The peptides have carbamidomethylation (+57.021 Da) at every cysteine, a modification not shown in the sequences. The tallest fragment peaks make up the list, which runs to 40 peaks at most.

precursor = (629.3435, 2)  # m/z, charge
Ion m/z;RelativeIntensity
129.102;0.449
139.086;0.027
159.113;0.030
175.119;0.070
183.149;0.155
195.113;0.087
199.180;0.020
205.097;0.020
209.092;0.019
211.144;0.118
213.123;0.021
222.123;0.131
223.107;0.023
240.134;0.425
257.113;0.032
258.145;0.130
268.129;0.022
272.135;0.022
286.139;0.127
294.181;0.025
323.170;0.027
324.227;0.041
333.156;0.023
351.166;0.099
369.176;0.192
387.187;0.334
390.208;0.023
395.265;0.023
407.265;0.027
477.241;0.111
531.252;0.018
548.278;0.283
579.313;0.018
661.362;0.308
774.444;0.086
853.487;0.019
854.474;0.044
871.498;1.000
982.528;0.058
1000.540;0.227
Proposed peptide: EKEPIIASTNR
P(correct): 99%
PTMs: none | Formula: C53H92N16O19 | Calculated monoisotopic mass: 1256.6725 Da | Mass error: -0.0 ppm | Explained intensity: 75% | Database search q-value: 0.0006 | Observed mass: 1256.672 Da | Stretches of unproven order: E1-K2, T9-N10
Peak identities:
175.119,y1
390.208,y3
477.241,y4
548.278,y5
661.362,y6
774.444,y7
871.498,y8
1000.540,y9
258.145,b2
387.187,b3
272.135,y2-NH3
531.252,y5-NH3
853.487,y8-H2O
854.474,y8-NH3
982.528,y9-H2O
240.134,b2-H2O
369.176,b3-H2O
579.313,b5-H2O
183.149,internal PI-CO
211.144,internal PI
324.227,internal PII
395.265,internal PIIA

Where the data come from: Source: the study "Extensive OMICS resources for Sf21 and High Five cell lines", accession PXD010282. Species in the dataset: Spodoptera frugiperda and Trichoplusia ni. Enzyme used for proteolysis: trypsin. Where isotope peaks gave a fragment's charge, it was converted to its singly charged m/z.